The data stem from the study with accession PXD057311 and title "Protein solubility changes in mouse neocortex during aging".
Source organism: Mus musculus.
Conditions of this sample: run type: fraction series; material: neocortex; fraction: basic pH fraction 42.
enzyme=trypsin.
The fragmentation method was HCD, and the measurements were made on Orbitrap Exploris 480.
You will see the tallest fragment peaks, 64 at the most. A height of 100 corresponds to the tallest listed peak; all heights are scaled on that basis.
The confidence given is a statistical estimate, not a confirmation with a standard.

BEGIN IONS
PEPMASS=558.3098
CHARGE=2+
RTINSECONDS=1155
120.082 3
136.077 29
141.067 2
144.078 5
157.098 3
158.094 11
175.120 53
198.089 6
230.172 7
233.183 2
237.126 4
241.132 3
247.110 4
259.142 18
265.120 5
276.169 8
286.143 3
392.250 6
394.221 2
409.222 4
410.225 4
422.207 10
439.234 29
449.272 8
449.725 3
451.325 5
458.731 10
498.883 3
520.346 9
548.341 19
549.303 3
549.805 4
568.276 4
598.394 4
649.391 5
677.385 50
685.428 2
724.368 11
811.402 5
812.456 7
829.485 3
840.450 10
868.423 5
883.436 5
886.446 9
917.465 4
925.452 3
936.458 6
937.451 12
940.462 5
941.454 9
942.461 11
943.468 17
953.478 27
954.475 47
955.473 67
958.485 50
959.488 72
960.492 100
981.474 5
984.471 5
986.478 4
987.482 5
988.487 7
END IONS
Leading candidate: (tmtpro)-SGVEYTR
Certainty: very strong
Other contenders: none
Calculated monoisotopic mass: 1114.5943 Da; Mass error: +9.6 ppm; Intensity explained: 34%; Bonds covered: 6 of 6; Protein's organism: Mus musculus; Neutral mass: 1114.605 Da
Ion assignments:
136.077,imm(Y)
158.094,y1-NH3+
175.120,y1+
259.142,y2-NH3+
276.169,y2+
286.143,internal-GVE
392.250,b1+
422.207,y3-NH3+
439.234,y3+
449.272,b2+
520.346,a3+
548.341,b3+
549.303,p-H2O++
549.805,p-H2O++ isotope
568.276,y4+
649.391,a4+
677.385,b4+
724.368,y6+
812.456,a5+
840.450,b5+